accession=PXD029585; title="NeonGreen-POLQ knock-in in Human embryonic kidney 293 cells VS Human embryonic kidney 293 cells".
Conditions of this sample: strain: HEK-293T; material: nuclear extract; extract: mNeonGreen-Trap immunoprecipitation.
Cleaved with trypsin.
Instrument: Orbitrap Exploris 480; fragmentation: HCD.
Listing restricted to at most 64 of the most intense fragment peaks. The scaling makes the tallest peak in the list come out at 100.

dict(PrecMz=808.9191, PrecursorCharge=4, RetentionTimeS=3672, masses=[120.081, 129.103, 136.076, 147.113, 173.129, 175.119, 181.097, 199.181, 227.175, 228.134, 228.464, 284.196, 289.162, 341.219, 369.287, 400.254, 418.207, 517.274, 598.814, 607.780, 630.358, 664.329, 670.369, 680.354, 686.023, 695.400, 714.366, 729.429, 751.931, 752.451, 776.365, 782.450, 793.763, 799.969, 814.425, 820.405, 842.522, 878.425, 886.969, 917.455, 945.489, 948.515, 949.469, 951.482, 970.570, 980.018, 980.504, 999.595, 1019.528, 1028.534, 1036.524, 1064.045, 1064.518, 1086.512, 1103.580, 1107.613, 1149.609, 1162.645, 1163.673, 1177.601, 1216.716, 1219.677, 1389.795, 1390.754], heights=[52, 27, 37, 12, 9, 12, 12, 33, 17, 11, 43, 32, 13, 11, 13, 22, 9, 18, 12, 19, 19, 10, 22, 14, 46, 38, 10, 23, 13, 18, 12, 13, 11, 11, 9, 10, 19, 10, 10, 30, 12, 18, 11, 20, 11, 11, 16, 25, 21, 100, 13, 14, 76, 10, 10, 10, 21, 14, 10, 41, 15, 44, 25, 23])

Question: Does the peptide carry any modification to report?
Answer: The answer is no.

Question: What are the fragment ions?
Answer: 175.119 y1 +R | 289.162 y3 +GG | 418.207 y4 +E | 517.274 y5 +V | 630.358 y6 +L | 729.429 y7 +V | 842.522 y8 +I | 970.570 y9 +Q | 1107.613 y10 +H | 886.969 y16 2+ | 951.482 y17 2+ +E | 980.018 y18 2+ +G | 1028.534 y19 2+ +P | 686.023 y19 3+ | 917.455 b9 | 1064.518 b10 +F | 1177.601 b11 +I | 878.425 b17 2+ | 1019.528 y19-H2O 2+ | 1149.609 y21-H2O 2+ | 173.129 a2 | 1036.524 a10 | 341.219 QIV internal | 120.081 F immonium

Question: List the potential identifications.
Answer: LSTGREAVCFIPGEGHTLQEHQIVLVEGGR, probability 0.99

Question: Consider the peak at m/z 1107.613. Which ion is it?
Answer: The ion y10 gives the peak at m/z 1107.613; it corresponds to the last 10 residues (HQIVLVEGGR), charge 1+.

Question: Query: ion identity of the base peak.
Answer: The peak at m/z 1028.534 is y19 2+: the last 19 residues (PGEGHTLQEHQIVLVEGGR), charge 2+.

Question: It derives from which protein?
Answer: Small ribosomal subunit protein uS12m (MRPS12, O15235), residues 85 to 114.

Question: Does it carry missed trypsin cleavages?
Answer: No cut occurred after R5, so the count is 1.